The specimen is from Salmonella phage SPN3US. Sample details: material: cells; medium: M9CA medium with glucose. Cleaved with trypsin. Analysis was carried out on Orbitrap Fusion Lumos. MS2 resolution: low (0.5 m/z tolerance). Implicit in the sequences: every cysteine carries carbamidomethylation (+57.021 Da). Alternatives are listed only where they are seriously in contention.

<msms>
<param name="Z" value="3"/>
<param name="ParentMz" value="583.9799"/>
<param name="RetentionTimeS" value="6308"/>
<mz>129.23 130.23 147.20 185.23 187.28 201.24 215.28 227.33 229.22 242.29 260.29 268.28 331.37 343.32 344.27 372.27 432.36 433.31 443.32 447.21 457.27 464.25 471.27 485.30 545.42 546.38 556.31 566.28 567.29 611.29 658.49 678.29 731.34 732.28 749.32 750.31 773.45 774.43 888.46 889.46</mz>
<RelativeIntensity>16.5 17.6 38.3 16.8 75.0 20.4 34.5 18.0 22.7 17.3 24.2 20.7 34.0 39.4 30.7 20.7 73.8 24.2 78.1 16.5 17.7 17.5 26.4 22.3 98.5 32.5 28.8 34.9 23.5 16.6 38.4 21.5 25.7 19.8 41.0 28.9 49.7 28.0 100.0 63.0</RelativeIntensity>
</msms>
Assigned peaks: 147.20 [y1]; 260.29 [y2]; 331.37 [y3]; 432.36 [y4]; 545.42 [y5]; 658.49 [y6]; 773.45 [y7]; 888.46 [y8]; 215.28 [b2]; 343.32 [b3]; 678.29 [b6]; 749.32 [b7]; 129.23 [y1-H2O]; 130.23 [y1-NH3]; 242.29 [y2-H2O]; 731.34 [b7-H2O]; 187.28 [a2]; 433.31 [y4 isotope]; 546.38 [y5 isotope]; 774.43 [y7 isotope]; 889.46 [y8 isotope]
Suggested sequence: TLQYGDALDDLLTAIK - 0.99
Precursor error: -1.0 ppm
Explained intensity: 65%
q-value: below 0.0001